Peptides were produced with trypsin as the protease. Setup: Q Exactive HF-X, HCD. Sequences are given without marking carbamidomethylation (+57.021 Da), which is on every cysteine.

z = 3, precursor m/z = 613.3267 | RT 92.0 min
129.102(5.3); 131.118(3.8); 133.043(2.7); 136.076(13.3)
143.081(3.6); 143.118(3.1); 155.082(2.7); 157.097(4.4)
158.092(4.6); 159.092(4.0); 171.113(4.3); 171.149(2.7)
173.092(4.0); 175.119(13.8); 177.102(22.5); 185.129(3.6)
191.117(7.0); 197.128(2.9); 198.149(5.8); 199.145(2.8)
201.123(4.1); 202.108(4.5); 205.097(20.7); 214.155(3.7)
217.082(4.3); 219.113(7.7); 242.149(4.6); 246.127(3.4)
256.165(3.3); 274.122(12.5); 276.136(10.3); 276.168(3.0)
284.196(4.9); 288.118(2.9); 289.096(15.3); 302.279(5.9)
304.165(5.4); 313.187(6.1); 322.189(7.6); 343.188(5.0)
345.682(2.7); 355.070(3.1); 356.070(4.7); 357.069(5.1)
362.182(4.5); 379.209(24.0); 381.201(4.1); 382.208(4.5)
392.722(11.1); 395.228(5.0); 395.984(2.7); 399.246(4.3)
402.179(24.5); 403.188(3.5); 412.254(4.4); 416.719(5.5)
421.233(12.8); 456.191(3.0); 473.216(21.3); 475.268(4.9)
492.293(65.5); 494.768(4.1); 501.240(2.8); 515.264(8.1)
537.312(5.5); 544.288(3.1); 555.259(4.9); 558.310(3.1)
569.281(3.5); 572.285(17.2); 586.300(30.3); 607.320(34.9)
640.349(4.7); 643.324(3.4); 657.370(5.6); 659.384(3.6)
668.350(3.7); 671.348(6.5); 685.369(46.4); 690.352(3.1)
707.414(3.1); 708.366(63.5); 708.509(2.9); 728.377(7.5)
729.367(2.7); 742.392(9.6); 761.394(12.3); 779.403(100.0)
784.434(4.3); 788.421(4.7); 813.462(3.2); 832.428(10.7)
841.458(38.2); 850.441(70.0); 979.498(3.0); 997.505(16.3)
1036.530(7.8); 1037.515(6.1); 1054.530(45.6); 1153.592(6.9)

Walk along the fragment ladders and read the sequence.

The neutral mass calculated from the precursor m/z 613.3267 and charge 3+ is 1836.958 Da.

y ladder (C-terminus first), start = water + proton (19.018):
y1 175.119: +156.101 = R
y2 322.189: +147.070 = F
y3 379.209: +57.020 = G
y4 492.293: +113.084 = L/I
y5 607.320: +115.027 = D
y6 708.366: +101.046 = T
y7 779.403: +71.037 = A
y8 850.441: +71.038 = A
y9 997.505: +147.064 = F
y10 1054.530: +57.025 = G
y11 1153.592: +99.062 = V
The last y ion falls 684.37 short of MH+, which corresponds to a gap of unknown composition

The b series is read from the N-terminus and starts from a proton (1.007):
b2 274.122: +273.115 = a gap, perhaps C(+57.02) + L/I, or S + W
b3 402.179: +128.057 = Q
b4 515.264: +113.085 = L/I
b5 586.300: +71.036 = A
b6 685.369: +99.069 = V
b7 784.434: +99.065 = V
b8 841.458: +57.024 = G

Combined: <gap 273.115>QLAVVGFAATDLGFR. These steps give only the mass of each gap. L stands for leucine or isoleucine, which have the same mass.

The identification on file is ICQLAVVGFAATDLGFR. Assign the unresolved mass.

- IC[Carbamidomethyl]: calculated 273.115, observed 273.115
The peptide's calculated mass is 1836.956 Da.

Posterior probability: 0.99
Fragment annotation: 175.119 y1; 322.189 y2; 379.209 y3; 492.293 y4; 607.320 y5; 304.165 y5 2+; 708.366 y6; 779.403 y7; 850.441 y8; 997.505 y9; 1054.530 y10; 1153.592 y11; 274.122 b2; 402.179 b3; 515.264 b4; 586.300 b5; 685.369 b6; 784.434 b7; 841.458 b8; 158.092 y1-NH3; 362.182 y3-NH3; 475.268 y4-NH3; 690.352 y6-H2O; 345.682 y6-H2O 2+; 761.394 y7-H2O; 381.201 y7-H2O 2+; 832.428 y8-H2O; 416.719 y8-H2O 2+; 979.498 y9-H2O; 569.281 b5-NH3; 668.350 b6-NH3; 246.127 a2; 558.310 a5; 657.370 a6; 813.462 a8; 129.102 int(VG-CO); 143.081 int(AA); 143.118 int(AV-CO); 155.082 int(AT-H2O); 157.097 int(VG); 171.113 int(AV); 171.149 int(VV-CO); 173.092 int(AT); 177.102 int(GF-CO); 185.129 int(LA); 191.117 int(FA-CO); 199.145 int(VV); 205.097 int(GF); 214.155 int(QL-CO); 217.082 int(TD); 219.113 int(FA); 242.149 int(QL); 256.165 int(VVG); 276.136 int(GFA); 284.196 int(LAV); 288.118 int(ATD); 289.096 int(CQ); 313.187 int(QLA); 412.254 int(QLAV); 473.216 int(CQLA); 133.043 immonium C(cam)